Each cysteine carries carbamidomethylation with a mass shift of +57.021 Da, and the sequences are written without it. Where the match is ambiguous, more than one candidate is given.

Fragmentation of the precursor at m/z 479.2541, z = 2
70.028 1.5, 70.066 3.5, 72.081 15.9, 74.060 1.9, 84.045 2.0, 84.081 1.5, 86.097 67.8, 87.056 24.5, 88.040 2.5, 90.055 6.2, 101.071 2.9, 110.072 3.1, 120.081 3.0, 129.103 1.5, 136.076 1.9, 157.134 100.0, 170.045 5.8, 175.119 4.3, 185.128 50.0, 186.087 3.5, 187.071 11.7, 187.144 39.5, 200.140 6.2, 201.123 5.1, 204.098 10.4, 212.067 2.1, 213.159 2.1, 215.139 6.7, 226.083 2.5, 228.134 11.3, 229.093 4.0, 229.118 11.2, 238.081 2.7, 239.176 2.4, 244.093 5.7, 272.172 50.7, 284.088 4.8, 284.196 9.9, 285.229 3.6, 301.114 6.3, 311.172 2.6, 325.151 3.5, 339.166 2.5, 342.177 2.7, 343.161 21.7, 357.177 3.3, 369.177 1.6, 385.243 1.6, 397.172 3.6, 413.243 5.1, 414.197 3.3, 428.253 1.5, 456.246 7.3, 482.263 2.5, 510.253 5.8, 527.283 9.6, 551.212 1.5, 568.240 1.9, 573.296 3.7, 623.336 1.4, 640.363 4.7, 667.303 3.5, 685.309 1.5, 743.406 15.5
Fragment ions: y1 +A (90.055); y2 +N (204.098); b2 +AI (185.128); b3 +V (284.196); b4 +E (413.243); b5 +N (527.283); b6 +L (640.363); y2-H2O (186.087); y2-NH3 (187.071); y3-NH3 (301.114); y4-NH3 (414.197); b5-NH3 (510.253); b6-NH3 (623.336); a2 (157.134); a4 (385.243); internal NL-CO (200.140); internal VE-CO (201.123); internal IV (213.159); internal EN-H2O (226.083); internal NL (228.134); internal NN (229.093); internal VE (229.118); internal EN (244.093); internal VEN-H2O (325.151); internal ENL-H2O (339.166); internal NLN (342.177); internal VEN (343.161); internal ENL (357.177); internal IVEN (456.246); V immonium (72.081); E-H2O immonium (84.045); L/I immonium (86.097); N immonium (87.056)
First choice: AIVENLNNA (confidence 0.99)
Theoretical neutral mass: 956.4927 Da | Bonds covered: 7 of 8 | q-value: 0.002 | Source protein: Triosephosphate isomerase (SMACR_02004, A0A8S8ZJU5) | Residues: 22-30 | Protein's organism: Sordaria macrospora | Neutral mass: 956.494 Da | Order taken from the database: A1-I2

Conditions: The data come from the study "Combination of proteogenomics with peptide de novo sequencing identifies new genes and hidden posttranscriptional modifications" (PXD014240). Sample from Sordaria macrospora. Sample details: strain: R19027 (wild type); genotype: wild type; genome: PRJNA391581; material: mycelium; time: 7 days; medium: BMM liquid medium; method: trypsin digestion, pH 8. The proteins had been digested by trypsin.